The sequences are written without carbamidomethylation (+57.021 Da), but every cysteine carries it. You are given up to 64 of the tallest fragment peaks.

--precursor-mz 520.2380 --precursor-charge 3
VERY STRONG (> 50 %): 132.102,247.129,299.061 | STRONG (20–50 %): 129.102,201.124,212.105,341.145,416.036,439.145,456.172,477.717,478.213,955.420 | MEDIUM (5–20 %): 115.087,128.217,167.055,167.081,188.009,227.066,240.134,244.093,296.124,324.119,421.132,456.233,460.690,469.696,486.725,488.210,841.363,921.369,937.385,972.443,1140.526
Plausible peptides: {"QKKEDDNNPNEDL": 0.90}
Elemental formula: C62H99N19O28; Monoisotopic mass: 1557.6907 Da; Error: +0.9 ppm; Cleavages seen: 3 of 12; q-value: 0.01; Residues whose order the peaks leave open: Q1-N8, P9-E11
Fragment annotation: y1 at 132.102, y2 at 247.129, b8 at 972.443, b8++ at 486.725, b2-NH3 at 240.134, b7-NH3 at 841.363, b8-NH3 at 955.420, b8-H2O++ at 477.717, b8-NH3++ at 478.213, int NP at 212.105, int NE at 244.093, int PNE at 341.145, int PNED at 456.172

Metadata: The study covers Leishmania tarentolae and Trypanosoma cruzi cruzi. Protein digestion was performed with trypsin. Measured on Q Exactive.